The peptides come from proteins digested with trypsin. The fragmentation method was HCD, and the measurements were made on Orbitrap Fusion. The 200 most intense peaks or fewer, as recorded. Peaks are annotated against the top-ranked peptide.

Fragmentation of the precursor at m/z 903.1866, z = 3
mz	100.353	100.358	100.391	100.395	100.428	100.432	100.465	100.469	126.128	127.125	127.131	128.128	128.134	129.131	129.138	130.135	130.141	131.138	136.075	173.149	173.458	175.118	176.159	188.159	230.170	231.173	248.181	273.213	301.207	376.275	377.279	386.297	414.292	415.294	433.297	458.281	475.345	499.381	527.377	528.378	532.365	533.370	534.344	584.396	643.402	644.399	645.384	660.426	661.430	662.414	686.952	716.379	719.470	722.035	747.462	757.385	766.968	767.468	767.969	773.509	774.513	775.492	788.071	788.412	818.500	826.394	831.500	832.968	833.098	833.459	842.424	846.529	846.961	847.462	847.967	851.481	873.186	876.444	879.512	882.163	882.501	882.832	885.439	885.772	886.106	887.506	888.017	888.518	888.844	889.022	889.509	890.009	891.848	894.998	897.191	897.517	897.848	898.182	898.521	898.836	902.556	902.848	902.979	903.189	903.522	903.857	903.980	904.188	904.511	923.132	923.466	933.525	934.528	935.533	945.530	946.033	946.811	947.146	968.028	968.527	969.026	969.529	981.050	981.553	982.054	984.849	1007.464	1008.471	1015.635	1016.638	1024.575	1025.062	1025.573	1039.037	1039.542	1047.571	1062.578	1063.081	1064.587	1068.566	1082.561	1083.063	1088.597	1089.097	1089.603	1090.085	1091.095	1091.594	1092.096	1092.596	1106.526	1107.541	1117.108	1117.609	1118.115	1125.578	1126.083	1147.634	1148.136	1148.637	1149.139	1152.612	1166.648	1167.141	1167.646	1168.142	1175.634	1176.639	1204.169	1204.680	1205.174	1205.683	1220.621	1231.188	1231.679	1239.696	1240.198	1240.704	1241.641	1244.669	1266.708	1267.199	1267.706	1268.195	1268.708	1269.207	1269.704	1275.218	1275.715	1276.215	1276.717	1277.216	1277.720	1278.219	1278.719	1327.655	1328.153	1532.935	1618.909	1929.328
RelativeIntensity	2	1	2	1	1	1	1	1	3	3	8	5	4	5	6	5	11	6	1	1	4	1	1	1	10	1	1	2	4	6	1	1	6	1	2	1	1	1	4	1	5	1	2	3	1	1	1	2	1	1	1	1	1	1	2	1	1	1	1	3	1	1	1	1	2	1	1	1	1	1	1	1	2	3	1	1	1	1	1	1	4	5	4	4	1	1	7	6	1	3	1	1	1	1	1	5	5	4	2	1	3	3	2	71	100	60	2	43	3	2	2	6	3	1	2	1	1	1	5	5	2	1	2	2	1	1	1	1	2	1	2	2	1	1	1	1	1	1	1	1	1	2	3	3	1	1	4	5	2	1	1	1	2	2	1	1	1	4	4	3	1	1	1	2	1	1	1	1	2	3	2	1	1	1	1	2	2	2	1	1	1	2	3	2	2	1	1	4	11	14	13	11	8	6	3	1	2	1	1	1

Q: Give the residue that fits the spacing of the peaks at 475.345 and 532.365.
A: Measured gap 57.020 versus residue mass 57.021: a match to glycine (G).

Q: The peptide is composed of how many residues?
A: 18 amino acid residues.

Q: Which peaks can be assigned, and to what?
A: {"126.128": "reporter ion", "127.125": "reporter ion", "127.131": "reporter ion", "128.128": "reporter ion", "128.134": "reporter ion", "129.131": "reporter ion", "129.138": "reporter ion", "130.135": "reporter ion", "130.141": "reporter ion", "131.138": "reporter ion", "136.075": "imm(Y)", "230.170": "whole tag", "231.173": "whole tag M+1", "273.213": "a1", "301.207": "b1", "376.275": "y1", "377.279": "y1 M+1", "386.297": "a2", "414.292": "b2", "415.294": "b2 M+1", "475.345": "y2", "499.381": "a3", "527.377": "b3", "528.378": "b3 M+1", "532.365": "y3", "533.370": "y3 M+1", "584.396": "b4", "643.402": "y4-NH3", "660.426": "y4", "661.430": "y4 M+1", "686.952": "y8²⁺", "719.470": "a5", "747.462": "b5", "766.968": "y9²⁺", "767.468": "y9²⁺ M+1", "767.969": "y9²⁺ M+2", "773.509": "y5", "774.513": "y5 M+1", "818.500": "b6", "846.961": "b11²⁺", "847.462": "b11²⁺ M+1", "847.967": "b11²⁺ M+2", "879.512": "y11-NH3²⁺", "888.017": "y11²⁺", "888.518": "y11²⁺ M+1", "889.022": "y11²⁺ M+2", "894.998": "b12-NH3²⁺", "897.191": "precursor-H2O³⁺", "897.517": "precursor-NH3³⁺", "897.848": "precursor-NH3³⁺ M+1", "898.182": "precursor-NH3³⁺ M+2", "898.521": "precursor-NH3³⁺ M+3", "903.189": "precursor³⁺", "903.522": "precursor³⁺ M+1", "903.857": "precursor³⁺ M+2", "904.188": "precursor³⁺ M+3", "933.525": "b7", "934.528": "b7 M+1", "935.533": "b7 M+2", "945.530": "y12²⁺", "946.033": "y12²⁺ M+1", "968.028": "b13²⁺", "968.527": "b13²⁺ M+1", "969.026": "b13²⁺ M+2", "969.529": "b13²⁺ M+3", "981.050": "y13²⁺", "981.553": "y13²⁺ M+1", "982.054": "y13²⁺ M+2", "1015.635": "y7", "1016.638": "y7 M+1", "1024.575": "b14²⁺", "1047.571": "b8", "1062.578": "y14²⁺", "1063.081": "y14²⁺ M+1", "1088.597": "b15²⁺", "1089.097": "b15²⁺ M+1", "1089.603": "b15²⁺ M+2", "1091.095": "y15²⁺", "1091.594": "y15²⁺ M+1", "1092.096": "y15²⁺ M+2", "1092.596": "y15²⁺ M+3", "1117.108": "b16²⁺", "1117.609": "b16²⁺ M+1", "1118.115": "b16²⁺ M+2", "1147.634": "y16²⁺", "1148.136": "y16²⁺ M+1", "1148.637": "y16²⁺ M+2", "1149.139": "y16²⁺ M+3", "1166.648": "b17²⁺", "1167.141": "b17²⁺ M+1", "1167.646": "b17²⁺ M+2", "1168.142": "b17²⁺ M+3", "1175.634": "b9", "1176.639": "b9 M+1", "1204.169": "y17²⁺", "1204.680": "y17²⁺ M+1", "1205.174": "y17²⁺ M+2", "1205.683": "y17²⁺ M+3", "1532.935": "y9"}

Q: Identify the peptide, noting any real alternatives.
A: {"[+229.1629]-ALLGYADNQC[+57.0215]K[+229.1629]LELQGVK[+229.1629]": 0.99}

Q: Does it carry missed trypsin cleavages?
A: 1 left uncut: after K11.

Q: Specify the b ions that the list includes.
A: b1, b2, b3, b4, b5, b6, b7, b8, b9, b11, b13, b14, b15, b16 and b17.